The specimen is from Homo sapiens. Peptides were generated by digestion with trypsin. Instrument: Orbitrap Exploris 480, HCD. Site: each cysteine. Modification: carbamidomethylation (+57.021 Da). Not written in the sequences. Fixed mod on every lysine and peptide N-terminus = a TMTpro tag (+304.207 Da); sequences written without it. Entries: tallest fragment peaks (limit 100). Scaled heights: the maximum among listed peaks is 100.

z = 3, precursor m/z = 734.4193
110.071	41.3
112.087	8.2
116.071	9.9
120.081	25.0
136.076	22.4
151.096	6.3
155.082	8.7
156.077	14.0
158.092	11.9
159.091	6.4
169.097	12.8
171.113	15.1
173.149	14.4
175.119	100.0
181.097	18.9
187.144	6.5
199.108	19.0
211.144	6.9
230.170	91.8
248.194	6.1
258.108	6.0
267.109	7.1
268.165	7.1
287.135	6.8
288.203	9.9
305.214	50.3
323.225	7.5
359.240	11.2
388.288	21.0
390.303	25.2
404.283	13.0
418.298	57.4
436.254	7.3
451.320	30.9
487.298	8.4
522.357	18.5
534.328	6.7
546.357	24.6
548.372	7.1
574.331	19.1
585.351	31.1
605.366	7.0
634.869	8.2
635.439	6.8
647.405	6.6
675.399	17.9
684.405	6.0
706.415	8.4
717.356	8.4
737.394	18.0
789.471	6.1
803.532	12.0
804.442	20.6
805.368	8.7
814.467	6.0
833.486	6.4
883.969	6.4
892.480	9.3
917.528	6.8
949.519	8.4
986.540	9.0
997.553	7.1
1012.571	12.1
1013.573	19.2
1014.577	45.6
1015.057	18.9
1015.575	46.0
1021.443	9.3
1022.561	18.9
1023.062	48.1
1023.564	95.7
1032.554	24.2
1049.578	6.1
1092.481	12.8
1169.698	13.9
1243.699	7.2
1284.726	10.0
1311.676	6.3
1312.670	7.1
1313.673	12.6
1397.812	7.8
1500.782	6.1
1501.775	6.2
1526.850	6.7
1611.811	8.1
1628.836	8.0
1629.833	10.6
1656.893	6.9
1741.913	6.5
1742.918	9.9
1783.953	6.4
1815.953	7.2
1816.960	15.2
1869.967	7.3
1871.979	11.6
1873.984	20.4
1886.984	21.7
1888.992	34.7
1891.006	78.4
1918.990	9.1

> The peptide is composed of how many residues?
Residues: 13.

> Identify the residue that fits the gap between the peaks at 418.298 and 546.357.
The spacing of 128.059 matches glutamine (Q), whose residue mass is 128.059.

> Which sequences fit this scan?
LQEELDKYSQALR
ID confidence: 0.99

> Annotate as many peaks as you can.
175.12 → y1
288.20 → y2
359.24 → y3
487.30 → y4
574.33 → y5
737.39 → y6
1169.70 → y7
585.35 → y7++
1284.73 → y8
1397.81 → y9
1526.85 → y10
1783.95 → y12
892.48 → y12++
418.30 → b1
546.36 → b2
675.40 → b3
804.44 → b4
917.53 → b5
1032.55 → b6
814.47 → b8++
158.09 → y1-NH3
883.97 → y12-NH3++
390.30 → a1
647.41 → a3
287.14 → internal SQA
112.09 → imm R-NH3
136.08 → imm Y
305.21 → cleaved tag

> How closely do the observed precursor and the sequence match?
Theoretical m/z 734.4189; mass error +0.5 ppm.